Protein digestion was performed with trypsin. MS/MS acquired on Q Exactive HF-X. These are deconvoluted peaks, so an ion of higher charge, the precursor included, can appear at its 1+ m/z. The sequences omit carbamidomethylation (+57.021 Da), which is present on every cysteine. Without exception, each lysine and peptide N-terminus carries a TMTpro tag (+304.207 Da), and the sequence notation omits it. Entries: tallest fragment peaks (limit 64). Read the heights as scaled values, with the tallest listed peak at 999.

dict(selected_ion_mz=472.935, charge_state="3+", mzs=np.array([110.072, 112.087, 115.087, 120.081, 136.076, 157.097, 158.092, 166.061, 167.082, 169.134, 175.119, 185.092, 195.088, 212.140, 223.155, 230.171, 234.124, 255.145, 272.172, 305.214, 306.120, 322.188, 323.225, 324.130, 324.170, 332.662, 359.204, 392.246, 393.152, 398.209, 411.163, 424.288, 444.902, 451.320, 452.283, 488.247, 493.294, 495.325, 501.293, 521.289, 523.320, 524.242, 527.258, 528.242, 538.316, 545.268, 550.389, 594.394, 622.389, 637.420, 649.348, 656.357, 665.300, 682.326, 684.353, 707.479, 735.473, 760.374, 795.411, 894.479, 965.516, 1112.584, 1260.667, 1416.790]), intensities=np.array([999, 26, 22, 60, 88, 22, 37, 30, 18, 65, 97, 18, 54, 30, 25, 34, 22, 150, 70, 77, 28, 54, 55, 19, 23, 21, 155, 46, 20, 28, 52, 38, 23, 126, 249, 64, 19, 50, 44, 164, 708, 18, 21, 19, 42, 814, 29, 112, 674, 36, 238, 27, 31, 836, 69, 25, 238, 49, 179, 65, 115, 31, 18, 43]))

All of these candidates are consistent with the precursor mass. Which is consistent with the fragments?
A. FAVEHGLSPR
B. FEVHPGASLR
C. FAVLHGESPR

C, i.e. FAVLHGESPR.

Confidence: near certain, 99%
Fragment annotation: 110.07 immonium H | 112.09 immonium R-NH3 | 120.08 immonium F | 157.10 int(SP-CO) | 158.09 y1-NH3 | 167.08 int(SP-H2O) | 175.12 y1 | 185.09 int(SP) | 195.09 int(HG) | 255.15 y2-NH3 | 272.17 y2 | 305.21 tag ion | 306.12 int(HGE-H2O) | 324.13 int(HGE) | 332.66 y6-H2O++ | 359.20 y3 | 398.21 y7++ | 411.16 int(HGES) | 424.29 a1 | 452.28 b1 | 488.25 y4 | 495.33 a2 | 523.32 b2 | 527.26 y5-H2O | 528.24 y5-NH3 | 545.27 y5 | 594.39 a3 | 622.39 b3 | 665.30 y6-NH3 | 682.33 y6 | 707.48 a4 | 735.47 b4 | 795.41 y7 | 894.48 y8 | 965.52 y9 | 1416.79 precursor